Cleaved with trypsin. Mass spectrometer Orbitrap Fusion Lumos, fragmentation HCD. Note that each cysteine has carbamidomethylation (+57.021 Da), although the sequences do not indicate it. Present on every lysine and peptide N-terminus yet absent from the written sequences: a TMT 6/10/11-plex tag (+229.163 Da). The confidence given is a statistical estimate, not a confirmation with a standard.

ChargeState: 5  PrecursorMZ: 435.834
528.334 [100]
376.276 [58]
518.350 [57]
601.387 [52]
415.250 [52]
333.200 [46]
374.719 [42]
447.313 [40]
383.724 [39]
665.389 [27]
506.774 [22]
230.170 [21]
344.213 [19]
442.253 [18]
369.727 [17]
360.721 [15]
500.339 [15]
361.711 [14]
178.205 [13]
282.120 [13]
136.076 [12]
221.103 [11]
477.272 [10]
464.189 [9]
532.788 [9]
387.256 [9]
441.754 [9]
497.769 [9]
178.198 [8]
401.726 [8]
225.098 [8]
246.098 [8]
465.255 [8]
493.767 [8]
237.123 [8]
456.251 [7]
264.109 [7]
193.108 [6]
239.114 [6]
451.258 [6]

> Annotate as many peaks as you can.
136.076 → Imm-Y
221.103 → int(HT-H2O)
225.098 → int(SH)
230.170 → whole tag
239.114 → int(HT)
264.109 → int(GSH-H2O)
282.120 → int(GSH)
333.200 → b4 2+
344.213 → b1
369.727 → y5-CH4SO 2+
374.719 → b5-H2O 2+
376.276 → y1
383.724 → b5 2+
387.256 → a2
401.726 → y5 2+
415.250 → b2
447.313 → y2
456.251 → b6-H2O 2+
465.255 → b6 2+
500.339 → a3
506.774 → b7-H2O 2+
518.350 → y3
528.334 → b3
601.387 → y4-CH4SO
665.389 → b4

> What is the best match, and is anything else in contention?
NAIHTYTQAGSHM(ox)AAK, 98%

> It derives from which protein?
Catalase (Cat, P24270), residues 507 to 522.

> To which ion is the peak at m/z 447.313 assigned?
Peak at m/z 447.313, assigned y2: the last 2 residues (AK), charge 1+.

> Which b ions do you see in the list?
b1, b2, b3, b4, b5 and b6.

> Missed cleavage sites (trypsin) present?
None were missed.